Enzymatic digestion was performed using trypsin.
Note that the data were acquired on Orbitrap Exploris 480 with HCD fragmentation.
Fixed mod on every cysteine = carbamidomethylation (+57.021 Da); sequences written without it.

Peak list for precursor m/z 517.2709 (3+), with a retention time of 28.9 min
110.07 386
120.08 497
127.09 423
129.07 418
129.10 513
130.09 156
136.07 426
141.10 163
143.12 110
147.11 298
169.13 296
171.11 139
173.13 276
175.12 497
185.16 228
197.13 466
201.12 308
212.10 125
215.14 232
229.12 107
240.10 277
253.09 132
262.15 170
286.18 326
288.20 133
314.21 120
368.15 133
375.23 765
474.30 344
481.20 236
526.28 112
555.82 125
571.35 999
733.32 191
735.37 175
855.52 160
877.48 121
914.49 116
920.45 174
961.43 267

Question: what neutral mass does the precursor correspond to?
Result 1548.791 Da; calc: (m/z − 1.00728) × 3.

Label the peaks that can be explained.
imm(H) 110.07
int PV-CO 169.13
int LS-CO 173.13
y(1) 175.12
int PV 197.13
int LS 201.12
int DL 229.12
b(2)-H2O 240.10
int HD 253.09
y(2) 262.15
y(5)++ 286.18
b(3)-H2O 368.15
y(3) 375.23
y(4) 474.30
int HDLD 481.20
y(9)++ 526.28
y(5) 571.35
b(6)-H2O 733.32
y(8) 914.49
b(8)-H2O 961.43

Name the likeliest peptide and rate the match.
1. EQQLHDLDPVLSR [99%]

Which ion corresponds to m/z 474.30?
At m/z 474.30: y(4), corresponding to the last 4 residues (VLSR), charge 1+.

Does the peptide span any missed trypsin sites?
Count: 0.

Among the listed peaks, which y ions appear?
y1, y2, y3, y4, y5, y8 and y9.